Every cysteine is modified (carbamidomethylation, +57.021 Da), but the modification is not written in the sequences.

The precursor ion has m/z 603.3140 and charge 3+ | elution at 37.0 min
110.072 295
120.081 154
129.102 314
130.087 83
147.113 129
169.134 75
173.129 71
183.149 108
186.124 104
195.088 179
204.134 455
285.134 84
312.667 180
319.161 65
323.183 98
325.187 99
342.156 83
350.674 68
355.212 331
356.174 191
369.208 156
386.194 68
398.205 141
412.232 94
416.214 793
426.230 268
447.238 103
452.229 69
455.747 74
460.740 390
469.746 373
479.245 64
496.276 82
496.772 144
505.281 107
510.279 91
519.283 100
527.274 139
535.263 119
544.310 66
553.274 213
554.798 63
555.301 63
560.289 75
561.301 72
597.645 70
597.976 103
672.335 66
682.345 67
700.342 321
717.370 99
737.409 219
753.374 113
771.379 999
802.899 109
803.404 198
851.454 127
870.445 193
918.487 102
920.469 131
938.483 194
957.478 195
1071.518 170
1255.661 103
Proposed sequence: KGHFGPINSVAFHPDGK, 99%
PTMs: none | Chemical formula: C83H122N24O22 | Mass error: +2.0 ppm | Share of listed intensity explained: 81% | Precursor neutral mass: 1806.920 Da | Residues the ladder does not order: K1-G2, F4-G5
Peak annotations:
ion	m/z
y1	147.113
y2	204.134
y3	319.161
y4	416.214
y5	553.274
y6	700.342
y6++	350.674
y7	771.379
y7++	386.194
y8	870.445
y9	957.478
y9++	479.245
y10	1071.518
b2	186.124
b3	323.183
b5	527.274
b6++	312.667
b7	737.409
b7++	369.208
b8	851.454
b8++	426.230
b9	938.483
b9++	469.746
b10++	519.283
b11++	554.798
b12	1255.661
b15++	802.899
y1-H2O	129.102
y1-NH3	130.087
y4-H2O	398.205
y5-H2O	535.263
y7-H2O	753.374
b9-H2O	920.469
b9-H2O++	460.740
b10-H2O++	510.279
int(GH)	195.088
int(HF)	285.134
int(PIN)	325.187
int(GHF)	342.156
int(AFH)	356.174
immonium H	110.072
immonium F	120.081
b11++ 13C	555.301
b15++ 13C	803.404

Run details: Species of origin: Homo sapiens. For these spectra the fragmentation method was HCD.